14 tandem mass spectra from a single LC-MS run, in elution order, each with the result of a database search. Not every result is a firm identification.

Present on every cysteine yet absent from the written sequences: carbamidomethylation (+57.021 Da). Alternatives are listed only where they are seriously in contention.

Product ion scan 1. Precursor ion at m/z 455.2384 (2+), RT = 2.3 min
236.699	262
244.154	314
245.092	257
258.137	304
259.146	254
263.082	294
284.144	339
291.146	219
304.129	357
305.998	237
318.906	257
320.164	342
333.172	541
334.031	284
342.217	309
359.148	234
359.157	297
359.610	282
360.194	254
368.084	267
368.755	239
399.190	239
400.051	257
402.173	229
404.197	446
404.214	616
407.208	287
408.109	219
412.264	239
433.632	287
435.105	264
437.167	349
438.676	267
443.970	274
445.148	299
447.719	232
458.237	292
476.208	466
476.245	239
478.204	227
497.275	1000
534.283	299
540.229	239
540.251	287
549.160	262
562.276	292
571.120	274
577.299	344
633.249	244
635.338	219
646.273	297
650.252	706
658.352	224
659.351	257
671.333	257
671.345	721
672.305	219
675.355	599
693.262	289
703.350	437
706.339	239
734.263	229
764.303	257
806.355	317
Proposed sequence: PHISAAEGK
Est. probability: 55%
Assignments: y3 at 333.17 | y4 at 404.21 | y6 at 562.28 | b6 at 577.30 | y7 at 675.36 | b7 at 706.34

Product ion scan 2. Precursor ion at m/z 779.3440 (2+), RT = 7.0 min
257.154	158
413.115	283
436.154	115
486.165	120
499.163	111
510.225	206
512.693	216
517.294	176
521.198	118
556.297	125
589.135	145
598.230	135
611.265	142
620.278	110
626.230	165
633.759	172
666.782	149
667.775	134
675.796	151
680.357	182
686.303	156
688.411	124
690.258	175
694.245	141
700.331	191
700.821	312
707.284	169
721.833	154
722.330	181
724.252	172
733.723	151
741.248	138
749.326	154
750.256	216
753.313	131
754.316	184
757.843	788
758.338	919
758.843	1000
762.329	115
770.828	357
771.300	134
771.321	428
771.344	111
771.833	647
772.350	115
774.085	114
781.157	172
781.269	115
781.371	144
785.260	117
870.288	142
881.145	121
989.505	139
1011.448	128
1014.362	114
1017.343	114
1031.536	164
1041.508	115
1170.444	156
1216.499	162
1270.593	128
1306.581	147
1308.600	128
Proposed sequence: DHCNVDEK(carb)EIQK
Est. probability: 90%
Calculated mass: 1556.6889 Da
Mass error: -9.9 ppm
Order not fixed by the main ion series: H2-C3, I10-K12
Assignments: b3 at 413.12 | b8-NH3++ at 512.69 | y4 at 517.29 | b8++ at 521.20 | b5 at 626.23 | b10-NH3++ at 633.76 | y5 at 688.41 | y11++ at 721.83 | y11++ 13C at 722.33 | b6 at 741.25 | parent-NH3++ at 770.83 | b7 at 870.29 | y8 at 1031.54 | b9 at 1170.44

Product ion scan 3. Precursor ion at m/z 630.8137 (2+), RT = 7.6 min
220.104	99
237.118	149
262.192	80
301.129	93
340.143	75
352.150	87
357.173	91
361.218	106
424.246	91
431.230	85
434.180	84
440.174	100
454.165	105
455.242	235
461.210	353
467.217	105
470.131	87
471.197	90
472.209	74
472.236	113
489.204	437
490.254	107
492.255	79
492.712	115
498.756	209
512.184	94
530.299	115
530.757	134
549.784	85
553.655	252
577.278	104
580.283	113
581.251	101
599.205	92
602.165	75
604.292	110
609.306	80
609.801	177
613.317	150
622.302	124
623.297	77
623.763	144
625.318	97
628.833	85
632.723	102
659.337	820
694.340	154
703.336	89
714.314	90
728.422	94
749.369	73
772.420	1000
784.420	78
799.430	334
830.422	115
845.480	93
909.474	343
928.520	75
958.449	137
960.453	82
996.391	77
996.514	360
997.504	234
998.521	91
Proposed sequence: TYSHLENIQR
Est. probability: 99%
Calculated mass: 1259.6258 Da
Mass error: -10.3 ppm
Order not fixed by the main ion series: N7-I8, Q9-R10
Assignments: a2 at 237.12 | b3 at 352.15 | int. LEN at 357.17 | y7++ at 455.24 | a4 at 461.21 | int. SHLE at 467.22 | b4-H2O at 471.20 | b4 at 489.20 | y8-NH3++ at 490.25 | y8++ at 498.76 | y4 at 530.30 | y9++ at 580.28 | parent-NH3++ at 622.30 | y5 at 659.34 | y6 at 772.42 | y7 at 909.47 | b8 at 958.45 | y8 at 996.51

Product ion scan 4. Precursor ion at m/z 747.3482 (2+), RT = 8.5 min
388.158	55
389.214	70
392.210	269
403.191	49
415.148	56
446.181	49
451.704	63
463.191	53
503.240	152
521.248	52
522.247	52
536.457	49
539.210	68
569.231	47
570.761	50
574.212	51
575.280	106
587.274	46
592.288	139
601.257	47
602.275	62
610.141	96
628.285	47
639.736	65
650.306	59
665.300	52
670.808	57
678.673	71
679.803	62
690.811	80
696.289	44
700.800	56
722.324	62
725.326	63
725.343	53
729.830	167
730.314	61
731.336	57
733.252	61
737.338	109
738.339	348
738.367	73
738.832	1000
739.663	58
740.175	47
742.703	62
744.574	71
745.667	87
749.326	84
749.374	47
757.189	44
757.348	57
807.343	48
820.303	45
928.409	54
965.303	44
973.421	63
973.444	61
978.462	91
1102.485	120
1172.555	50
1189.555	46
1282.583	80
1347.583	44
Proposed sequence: none found

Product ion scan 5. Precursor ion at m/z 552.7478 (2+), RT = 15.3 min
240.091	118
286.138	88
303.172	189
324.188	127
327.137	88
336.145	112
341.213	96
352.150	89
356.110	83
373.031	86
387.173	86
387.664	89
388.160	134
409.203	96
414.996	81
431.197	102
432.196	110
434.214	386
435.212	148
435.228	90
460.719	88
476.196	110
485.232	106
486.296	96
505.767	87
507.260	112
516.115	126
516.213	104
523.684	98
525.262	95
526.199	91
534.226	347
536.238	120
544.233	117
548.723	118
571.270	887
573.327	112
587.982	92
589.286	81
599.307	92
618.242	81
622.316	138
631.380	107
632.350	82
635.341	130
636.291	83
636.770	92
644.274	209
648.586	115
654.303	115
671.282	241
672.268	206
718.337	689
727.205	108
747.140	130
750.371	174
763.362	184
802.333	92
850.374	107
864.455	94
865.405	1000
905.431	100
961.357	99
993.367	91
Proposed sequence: QE(-h2o)FFHMQR
Est. probability: 90%
Calculated mass: 1103.4971 Da
Mass error: -14.5 ppm
Order not fixed by the main ion series: Q1-E2, Q7-R8
Assignments: b2 at 240.09 | y4++ at 286.14 | y2 at 303.17 | b5-H2O++ at 327.14 | b5++ at 336.15 | b3 at 387.17 | int. FFH at 432.20 | y3 at 434.21 | b4-H2O at 516.21 | b4 at 534.23 | parent-NH3++ at 544.23 | y4 at 571.27 | b5 at 671.28 | y5 at 718.34 | b6 at 802.33 | y6 at 865.41

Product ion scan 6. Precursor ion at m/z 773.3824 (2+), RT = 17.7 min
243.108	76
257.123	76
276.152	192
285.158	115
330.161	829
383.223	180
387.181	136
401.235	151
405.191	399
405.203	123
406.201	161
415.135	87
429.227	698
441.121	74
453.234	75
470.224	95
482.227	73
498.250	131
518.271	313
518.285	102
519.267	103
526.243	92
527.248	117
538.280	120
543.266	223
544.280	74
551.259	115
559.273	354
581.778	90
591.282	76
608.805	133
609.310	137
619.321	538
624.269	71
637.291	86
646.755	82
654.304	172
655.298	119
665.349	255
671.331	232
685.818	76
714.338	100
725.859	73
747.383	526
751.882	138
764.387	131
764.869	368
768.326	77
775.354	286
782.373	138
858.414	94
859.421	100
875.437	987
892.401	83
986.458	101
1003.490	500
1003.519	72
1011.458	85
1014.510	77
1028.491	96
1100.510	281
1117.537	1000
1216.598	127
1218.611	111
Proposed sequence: TDLVNQQQTLEEK
Est. probability: 99%
Calculated mass: 1544.7682 Da
Mass error: -11.6 ppm
Order not fixed by the main ion series: T1-D2, E12-K13
Assignments: int. NQ at 243.11 | int. QQ at 257.12 | y2 at 276.15 | b3 at 330.16 | y3-H2O at 387.18 | a4 at 401.24 | y3 at 405.19 | b4 at 429.23 | y4 at 518.29 | b5-NH3 at 526.24 | b5 at 543.27 | y9++ at 559.27 | y10++ at 608.81 | y10++ 13C at 609.31 | y5 at 619.32 | b6-NH3 at 654.30 | y11++ at 665.35 | b6 at 671.33 | y12-NH3++ at 714.34 | y6 at 747.38 | parent-H2O++ at 764.39 | parent-NH3++ at 764.87 | b7-NH3 at 782.37 | y7-NH3 at 858.41 | y7-NH3 13C at 859.42 | y7 at 875.44 | y8-NH3 at 986.46 | y8 at 1003.49 | b9-NH3 at 1011.46 | b9 at 1028.49 | y9-NH3 at 1100.51 | y9 at 1117.54 | y10 at 1216.60

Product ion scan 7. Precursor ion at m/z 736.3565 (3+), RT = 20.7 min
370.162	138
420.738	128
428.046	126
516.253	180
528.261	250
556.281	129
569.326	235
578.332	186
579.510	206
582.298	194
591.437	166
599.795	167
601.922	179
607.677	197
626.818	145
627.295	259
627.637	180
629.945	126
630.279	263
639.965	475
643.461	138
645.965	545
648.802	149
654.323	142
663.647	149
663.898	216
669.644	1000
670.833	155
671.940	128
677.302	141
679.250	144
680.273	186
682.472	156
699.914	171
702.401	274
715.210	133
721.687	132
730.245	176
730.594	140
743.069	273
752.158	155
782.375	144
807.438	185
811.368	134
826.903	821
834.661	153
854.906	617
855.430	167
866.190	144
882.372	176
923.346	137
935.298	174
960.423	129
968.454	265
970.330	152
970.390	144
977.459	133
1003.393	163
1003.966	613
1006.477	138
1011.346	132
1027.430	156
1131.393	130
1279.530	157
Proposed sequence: SLAGT(-h2o)SGPGASSGPSGDHSELVVR
Est. probability: 20%
Close rivals: SLAGTS(-h2o)GPGASSGPSGDHSELVVR [15%]
Assignments for the first candidate: b7 at 556.28 | y12++ at 626.82 | y6 at 702.40 | y18++ at 854.91 | y21++ at 968.45 | y22++ at 1003.97

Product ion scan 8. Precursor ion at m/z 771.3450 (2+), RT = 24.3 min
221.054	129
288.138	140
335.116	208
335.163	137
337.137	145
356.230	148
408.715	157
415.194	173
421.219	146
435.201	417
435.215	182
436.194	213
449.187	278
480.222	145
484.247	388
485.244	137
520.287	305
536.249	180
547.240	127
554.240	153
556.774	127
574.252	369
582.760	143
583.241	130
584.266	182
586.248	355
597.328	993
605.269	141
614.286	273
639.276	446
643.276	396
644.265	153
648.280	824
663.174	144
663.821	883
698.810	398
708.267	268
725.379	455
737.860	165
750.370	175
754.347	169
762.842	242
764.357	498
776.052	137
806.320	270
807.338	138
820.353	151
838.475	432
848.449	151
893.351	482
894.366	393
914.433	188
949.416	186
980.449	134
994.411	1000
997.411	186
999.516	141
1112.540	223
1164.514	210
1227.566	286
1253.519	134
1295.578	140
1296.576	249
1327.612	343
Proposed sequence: FVMGITSYGHGCGR
Est. probability: 99%
Calculated mass: 1540.6915 Da
Mass error: -10.4 ppm
Order not fixed by the main ion series: F1-V2, G11-R14
Assignments: int. VMG at 288.14 | b4 at 435.20 | y4 at 449.19 | y10++ at 554.24 | y11-NH3++ at 574.25 | y11++ at 582.76 | y5 at 586.25 | y12-H2O++ at 639.28 | y6 at 643.28 | y12++ at 648.28 | parent-NH3++ at 762.84 | y7 at 806.32 | y8 at 893.35 | y9 at 994.41 | y11 at 1164.51 | y12 at 1295.58

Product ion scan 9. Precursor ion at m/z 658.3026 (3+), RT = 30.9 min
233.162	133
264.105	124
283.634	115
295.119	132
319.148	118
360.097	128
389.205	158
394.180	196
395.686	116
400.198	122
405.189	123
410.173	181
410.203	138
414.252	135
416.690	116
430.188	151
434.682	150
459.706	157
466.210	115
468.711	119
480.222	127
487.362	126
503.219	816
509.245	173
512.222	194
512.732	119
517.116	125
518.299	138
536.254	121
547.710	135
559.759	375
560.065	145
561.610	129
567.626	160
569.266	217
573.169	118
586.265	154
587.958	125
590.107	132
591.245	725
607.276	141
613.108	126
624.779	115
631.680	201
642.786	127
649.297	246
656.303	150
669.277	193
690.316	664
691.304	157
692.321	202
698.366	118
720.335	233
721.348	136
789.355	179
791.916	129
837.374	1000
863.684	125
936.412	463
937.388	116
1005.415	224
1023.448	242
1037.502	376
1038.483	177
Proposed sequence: PSGHAGAAASESLFVSNHAY
Est. probability: 90%
Calculated mass: 1971.9075 Da
Mass error: -10.9 ppm
Order not fixed by the main ion series: P1-A8, S10-E11, S16-Y20
Assignments: int. SNHA at 410.17 | b11-H2O++ at 459.71 | b11++ at 468.71 | b12-H2O++ at 503.22 | b12++ at 512.22 | b13-H2O++ at 559.76 | y5 at 591.25 | b8 at 649.30 | y6 at 690.32 | b9 at 720.34 | b10-H2O at 789.36 | y7 at 837.37 | b11 at 936.41 | b12-H2O at 1005.42 | b12 at 1023.45 | y9 at 1037.50

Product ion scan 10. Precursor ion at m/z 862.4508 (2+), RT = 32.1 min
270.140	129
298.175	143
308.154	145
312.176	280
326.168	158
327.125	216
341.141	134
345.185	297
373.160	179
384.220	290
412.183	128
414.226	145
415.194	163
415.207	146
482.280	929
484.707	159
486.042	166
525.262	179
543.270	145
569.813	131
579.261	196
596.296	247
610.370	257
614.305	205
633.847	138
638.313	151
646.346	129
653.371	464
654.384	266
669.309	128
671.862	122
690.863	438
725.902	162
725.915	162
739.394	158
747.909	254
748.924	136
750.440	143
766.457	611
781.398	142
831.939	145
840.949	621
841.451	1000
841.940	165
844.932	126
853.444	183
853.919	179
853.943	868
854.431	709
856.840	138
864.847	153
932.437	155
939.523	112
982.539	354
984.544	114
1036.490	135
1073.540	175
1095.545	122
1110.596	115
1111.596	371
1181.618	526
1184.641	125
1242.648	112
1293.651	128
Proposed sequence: ETLAQAQSELK(carb)GLHR
Est. probability: 85%
Calculated mass: 1722.9013 Da
Mass error: -8.3 ppm
Order not fixed by the main ion series: E1-L3, S8-E9, G12-L13, H14-R15
Assignments: y2 at 312.18 | b3-H2O at 326.17 | int. LAQA at 384.22 | b4 at 415.21 | y4 at 482.28 | b5-H2O at 525.26 | b5 at 543.27 | b6-H2O at 596.30 | b6 at 614.31 | y11-H2O++ at 646.35 | y5 at 653.37 | y12++ at 690.86 | y6 at 766.46 | parent-H2O++ at 853.44 | parent-NH3++ at 853.94 | y8 at 982.54 | y9 at 1110.60 | y10 at 1181.62 | b11 at 1242.65

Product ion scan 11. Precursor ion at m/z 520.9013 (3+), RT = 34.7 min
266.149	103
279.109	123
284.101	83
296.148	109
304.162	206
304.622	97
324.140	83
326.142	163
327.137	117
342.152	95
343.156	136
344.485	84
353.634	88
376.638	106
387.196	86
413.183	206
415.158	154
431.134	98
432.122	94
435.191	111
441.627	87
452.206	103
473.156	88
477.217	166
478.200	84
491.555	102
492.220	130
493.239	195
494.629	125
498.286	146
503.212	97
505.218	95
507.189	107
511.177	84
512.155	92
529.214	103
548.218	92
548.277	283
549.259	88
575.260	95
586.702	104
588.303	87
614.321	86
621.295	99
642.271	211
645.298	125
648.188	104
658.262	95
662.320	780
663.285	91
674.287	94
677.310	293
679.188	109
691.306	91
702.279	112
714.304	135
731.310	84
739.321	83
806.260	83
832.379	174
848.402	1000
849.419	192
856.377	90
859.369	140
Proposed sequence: AHFGYHWNLMER
Est. probability: 70%
Assignments: y2 at 304.16 | int. HFG at 342.15 | b4 at 413.18 | y3 at 435.19 | y7++ at 493.24 | int. HFGY at 505.22 | y4 at 548.28 | y5-NH3 at 645.30 | y5 at 662.32 | y6 at 848.40

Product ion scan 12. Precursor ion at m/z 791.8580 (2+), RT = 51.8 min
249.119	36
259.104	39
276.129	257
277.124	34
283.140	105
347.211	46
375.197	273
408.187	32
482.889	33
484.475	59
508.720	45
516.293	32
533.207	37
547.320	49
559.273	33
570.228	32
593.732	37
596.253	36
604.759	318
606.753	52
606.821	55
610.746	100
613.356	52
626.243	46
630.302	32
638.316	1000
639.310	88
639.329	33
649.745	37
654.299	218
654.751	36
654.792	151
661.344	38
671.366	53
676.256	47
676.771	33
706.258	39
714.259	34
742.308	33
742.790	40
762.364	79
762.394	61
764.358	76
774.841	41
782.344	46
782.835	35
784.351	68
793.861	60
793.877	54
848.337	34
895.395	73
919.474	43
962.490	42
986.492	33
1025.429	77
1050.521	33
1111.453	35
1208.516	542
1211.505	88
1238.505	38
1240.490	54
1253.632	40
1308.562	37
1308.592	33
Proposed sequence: FQVPSEMTEDIMR
Est. probability: 65%
Assignments: b2-NH3 at 259.10 | b2 at 276.13 | a3 at 347.21 | b3 at 375.20 | b5 at 559.27 | y10-NH3++ at 596.25 | y10++ at 604.76 | y11++ at 654.30 | y6 at 764.36 | y7 at 895.40 | y9 at 1111.45 | y10 at 1208.52

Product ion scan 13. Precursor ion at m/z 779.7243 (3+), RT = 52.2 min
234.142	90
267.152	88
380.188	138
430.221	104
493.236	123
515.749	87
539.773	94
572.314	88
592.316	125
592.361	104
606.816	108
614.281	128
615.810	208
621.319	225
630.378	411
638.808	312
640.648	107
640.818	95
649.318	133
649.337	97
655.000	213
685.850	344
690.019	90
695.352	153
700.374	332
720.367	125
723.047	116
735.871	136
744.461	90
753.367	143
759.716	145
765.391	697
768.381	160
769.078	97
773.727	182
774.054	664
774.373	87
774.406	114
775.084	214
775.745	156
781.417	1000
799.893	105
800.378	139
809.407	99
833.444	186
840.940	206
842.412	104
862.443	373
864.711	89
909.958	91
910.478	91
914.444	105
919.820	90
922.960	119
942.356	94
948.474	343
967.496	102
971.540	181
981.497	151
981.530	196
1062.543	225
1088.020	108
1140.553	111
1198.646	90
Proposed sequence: EFVTHPK(carb)WAHLDIAGVMTNK
Est. probability: 65%
Assignments: y4 at 493.24 | y5 at 592.32 | b5 at 614.28 | b10++ at 638.81 | y6 at 649.34 | b11++ at 695.35 | y7 at 720.37 | parent-H2O+++ at 773.73 | parent-NH3+++ at 774.05 | b13++ at 809.41 | y8 at 833.44 | y15++ at 862.44 | b16-NH3++ at 914.44 | b16++ at 922.96 | y9 at 948.47 | y17++ at 981.50

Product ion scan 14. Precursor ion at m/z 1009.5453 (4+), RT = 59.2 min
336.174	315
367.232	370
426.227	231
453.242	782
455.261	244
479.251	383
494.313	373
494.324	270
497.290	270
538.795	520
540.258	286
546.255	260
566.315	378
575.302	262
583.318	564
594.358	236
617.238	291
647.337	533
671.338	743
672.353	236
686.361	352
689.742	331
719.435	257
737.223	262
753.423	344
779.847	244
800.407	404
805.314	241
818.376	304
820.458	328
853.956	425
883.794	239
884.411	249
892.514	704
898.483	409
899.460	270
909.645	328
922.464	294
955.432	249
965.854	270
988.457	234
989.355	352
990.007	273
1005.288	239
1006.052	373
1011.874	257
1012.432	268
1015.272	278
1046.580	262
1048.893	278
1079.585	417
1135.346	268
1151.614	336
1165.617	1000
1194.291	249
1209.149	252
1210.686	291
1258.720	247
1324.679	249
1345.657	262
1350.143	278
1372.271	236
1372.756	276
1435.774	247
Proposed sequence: VLVQPGAVQPGLVQPGVDQHGLVQPGAVQPGLVQPGVDQR at M+1
Est. probability: 60%
Assignments: y6++ at 336.17 | int. PGLV at 367.23 | int. PGAVQ at 453.24 | y11++ at 583.32 | b6 at 594.36 | y12++ at 647.34 | y6 at 671.34 | b9 at 892.51 | y8 at 898.48 | b11 at 1046.58 | y11 at 1165.62 | b24++ at 1209.15 | b13 at 1258.72 | y26++ at 1324.68

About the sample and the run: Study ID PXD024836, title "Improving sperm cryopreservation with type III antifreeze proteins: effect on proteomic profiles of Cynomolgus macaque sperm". Recorded for this sample: organism: Macaca fascicularis; material: sperm. Proteins were digested with trypsin. Acquisition instrument: timsTOF Pro.